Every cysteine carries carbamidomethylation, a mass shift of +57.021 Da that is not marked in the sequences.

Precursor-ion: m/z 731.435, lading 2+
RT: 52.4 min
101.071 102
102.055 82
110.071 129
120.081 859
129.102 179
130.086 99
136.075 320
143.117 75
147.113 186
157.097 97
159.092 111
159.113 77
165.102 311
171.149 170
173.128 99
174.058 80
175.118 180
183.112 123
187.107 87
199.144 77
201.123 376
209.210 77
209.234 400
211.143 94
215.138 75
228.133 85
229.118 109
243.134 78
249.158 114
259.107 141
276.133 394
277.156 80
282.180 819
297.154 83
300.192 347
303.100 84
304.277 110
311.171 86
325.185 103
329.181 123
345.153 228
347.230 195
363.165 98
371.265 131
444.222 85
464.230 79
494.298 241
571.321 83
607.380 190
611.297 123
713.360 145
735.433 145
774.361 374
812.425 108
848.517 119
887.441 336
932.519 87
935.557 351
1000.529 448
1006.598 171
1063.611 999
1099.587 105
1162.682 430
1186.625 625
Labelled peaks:
* 1063.611 = y10
* 120.081 = F immonium
* 282.180 = b3-H2O
* 1162.682 = y11
* 201.123 = b2
* 935.557 = y8
* 300.192 = b3
* 494.298 = y4
* 347.230 = y3
* 607.380 = y5
* 147.113 = y1
* 129.102 = y1-H2O
* 1006.598 = y9
* 171.149 = int. VV-CO
* 735.433 = y6
* 329.181 = int. SLQ
* 183.112 = b2-H2O
* 848.517 = y7
* 101.071 = Q immonium
* 130.086 = y1-NH3
* 173.128 = a2
* 157.097 = int. VG
* 187.107 = int. SV
* 311.171 = int. SLQ-H2O
* 228.133 = int. VGA
* 159.113 = int. SV-CO
* 199.144 = int. VV
First choice: LSVVGASLQLFSLK
ID confidence: 0.99
Mods: none
Intensity explained: 52%
Bond coverage: 11 of 13
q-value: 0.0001
Protein: Uncharacterized protein (TGGT1_265520, S7UHZ7)
Location: 402-415

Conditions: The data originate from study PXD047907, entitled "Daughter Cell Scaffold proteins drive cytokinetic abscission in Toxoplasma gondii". The sample originates from Toxoplasma gondii GT1. Sample conditions: material: tachyzoites. The peptides result from digestion with trypsin. The mass spectrometer used for acquisition was Q Exactive.